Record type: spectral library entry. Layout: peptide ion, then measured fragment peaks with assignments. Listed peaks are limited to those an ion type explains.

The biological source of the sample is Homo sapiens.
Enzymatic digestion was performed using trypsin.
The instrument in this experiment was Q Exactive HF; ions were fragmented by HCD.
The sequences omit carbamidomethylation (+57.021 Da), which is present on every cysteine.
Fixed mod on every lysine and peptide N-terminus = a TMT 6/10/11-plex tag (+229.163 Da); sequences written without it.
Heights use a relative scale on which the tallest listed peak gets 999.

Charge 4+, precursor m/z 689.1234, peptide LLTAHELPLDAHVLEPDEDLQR
[110.072] 999 [H immonium]
[175.119] 117 [y1+]
[209.103] 65 [internal-AH]
[230.170] 174 [whole tag]
[326.171] 178 [internal-PLD]
[343.254] 60 [b1+]
[383.245] 167 [b5++]
[397.208] 66 [internal-PLDA]
[416.262] 161 [y3+]
[447.766] 357 [b6++]
[456.338] 70 [b2+]
[457.156] 51 [internal-PDED]
[504.308] 131 [b7++]
[534.267] 64 [internal-PLDAH]
[557.386] 156 [b3+]
[610.413] 61 [b4-H2O+]
[628.423] 393 [b4+]
[660.331] 135 [y5+]
[666.890] 145 [b10++]
[765.482] 52 [b5+]
[872.411] 233 [y7+]
[894.524] 96 [b6+]
[1001.454] 58 [y8+]
[1007.609] 99 [b7+]
[1114.537] 129 [y9+]
[1213.606] 54 [y10+]
Certainty: 0.99

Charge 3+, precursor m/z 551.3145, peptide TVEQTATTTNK
[173.092] 81 [internal-TA]
[230.170] 834 [whole tag]
[331.217] 287 [b1+]
[376.276] 384 [y1+]
[402.291] 93 [a2+]
[430.286] 635 [b2+]
[473.292] 129 [y2-NH3+]
[490.319] 567 [y2+]
[531.334] 148 [a3+]
[559.329] 999 [b3+]
[591.366] 447 [y3+]
[659.392] 129 [a4+]
[687.387] 587 [b4+]
[692.414] 212 [y4+]
[760.441] 77 [a5+]
[770.424] 291 [b5-H2O+]
[788.434] 234 [b5+]
[793.461] 206 [y5+]
[859.471] 77 [b6+]
[942.512] 62 [b7-H2O+]
Certainty: 0.99

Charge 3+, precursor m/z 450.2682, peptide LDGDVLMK
[230.170] 393 [whole tag]
[315.259] 42 [a1+]
[343.254] 50 [b1+]
[376.276] 698 [y1+]
[458.281] 92 [b2+]
[507.316] 462 [y2+]
[515.303] 67 [b3+]
[620.401] 67 [y3+]
[630.330] 999 [b4+]
[701.404] 41 [a5+]
[729.398] 153 [b5+]
Certainty: 0.99

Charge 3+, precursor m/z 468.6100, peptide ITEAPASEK
[141.102] 214 [internal-AP-CO]
[159.076] 25 [internal-AS]
[169.097] 120 [internal-AP]
[230.170] 542 [whole tag]
[315.259] 134 [a1+]
[343.254] 239 [b1+]
[376.275] 545 [y1+]
[416.307] 24 [a2+]
[426.291] 81 [b2-H2O+]
[444.302] 244 [b2+]
[487.308] 64 [y2-H2O+]
[505.318] 196 [y2+]
[545.350] 229 [a3+]
[555.334] 82 [b3-H2O+]
[573.345] 999 [b3+]
[592.351] 445 [y3+]
[616.387] 153 [a4+]
[626.371] 30 [b4-H2O+]
[644.382] 708 [b4+]
[663.388] 276 [y4+]
[741.434] 25 [b5+]
[760.440] 42 [y5+]
Certainty: 0.99